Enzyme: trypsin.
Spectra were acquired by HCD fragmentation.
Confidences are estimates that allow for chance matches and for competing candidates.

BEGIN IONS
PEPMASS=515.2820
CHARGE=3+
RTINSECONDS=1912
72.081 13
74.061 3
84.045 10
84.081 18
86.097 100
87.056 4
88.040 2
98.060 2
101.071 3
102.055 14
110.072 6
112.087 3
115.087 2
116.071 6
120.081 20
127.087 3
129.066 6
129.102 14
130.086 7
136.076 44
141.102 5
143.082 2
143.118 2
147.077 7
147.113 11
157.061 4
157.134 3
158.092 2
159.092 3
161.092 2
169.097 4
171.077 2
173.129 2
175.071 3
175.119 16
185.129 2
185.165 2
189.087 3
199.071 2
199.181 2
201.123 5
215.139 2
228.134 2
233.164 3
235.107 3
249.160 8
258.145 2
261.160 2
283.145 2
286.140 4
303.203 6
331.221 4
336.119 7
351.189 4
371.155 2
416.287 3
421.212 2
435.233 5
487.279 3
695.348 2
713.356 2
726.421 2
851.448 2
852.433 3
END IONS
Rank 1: IYGDIIPAPASDRR
Reliability: probable, 85%
Modified residues: none; Mass error: +5.6 ppm; Matched intensity: 49%
Assignments:
86.10	immonium L/I
88.04	immonium D
112.09	immonium R-NH3
136.08	immonium Y
141.10	int PA-CO
158.09	y1-NH3
169.10	int PA
175.12	y1
249.16	a2
286.14	int GDI
331.22	y2
336.12	int YGD
351.19	y6++
371.16	int PASD
435.23	y8++
851.45	y8-H2O
852.43	y8-NH3